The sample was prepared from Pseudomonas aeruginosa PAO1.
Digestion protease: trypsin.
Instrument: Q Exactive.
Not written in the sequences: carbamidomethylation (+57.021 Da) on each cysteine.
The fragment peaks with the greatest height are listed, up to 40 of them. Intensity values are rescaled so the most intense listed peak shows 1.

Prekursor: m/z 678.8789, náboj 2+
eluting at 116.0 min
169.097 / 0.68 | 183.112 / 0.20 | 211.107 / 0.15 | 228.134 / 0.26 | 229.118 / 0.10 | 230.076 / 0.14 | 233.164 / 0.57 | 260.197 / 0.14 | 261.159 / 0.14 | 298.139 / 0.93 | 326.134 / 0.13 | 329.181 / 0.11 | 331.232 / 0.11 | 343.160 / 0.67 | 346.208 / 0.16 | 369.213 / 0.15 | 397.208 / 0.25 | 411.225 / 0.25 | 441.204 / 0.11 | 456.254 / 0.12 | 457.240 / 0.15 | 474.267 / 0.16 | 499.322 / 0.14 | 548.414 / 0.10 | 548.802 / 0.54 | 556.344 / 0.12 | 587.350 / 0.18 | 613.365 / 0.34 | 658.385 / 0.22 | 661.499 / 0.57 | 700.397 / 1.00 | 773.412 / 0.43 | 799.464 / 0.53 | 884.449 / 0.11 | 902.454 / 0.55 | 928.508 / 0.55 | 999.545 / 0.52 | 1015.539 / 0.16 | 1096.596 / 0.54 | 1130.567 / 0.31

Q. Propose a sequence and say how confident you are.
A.
* LFPAEVSGGPAALK (almost certain)

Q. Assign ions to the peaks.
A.
  260.197 y2
  331.232 y3
  499.322 y5
  556.344 y6
  613.365 y7
  700.397 y8
  799.464 y9
  928.508 y10
  999.545 y11
  1096.596 y12
  548.802 y12 2+
  261.159 b2
  233.164 a2
  169.097 PA internal
  211.107 EV-H2O internal
  229.118 EV internal
  298.139 PAE internal
  397.208 PAEV internal

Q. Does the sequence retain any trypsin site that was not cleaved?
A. The peptide contains none.

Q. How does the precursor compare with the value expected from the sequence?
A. From the calculated m/z, 678.8797, an error of -1.2 ppm follows.

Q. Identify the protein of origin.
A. 2-dehydro-3-deoxy-phosphogluconate aldolase (eda, O68283), residues 137 to 150.

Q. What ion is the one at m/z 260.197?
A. The peak at m/z 260.197 belongs to y2, i.e. the last 2 residues (LK), charge 1+.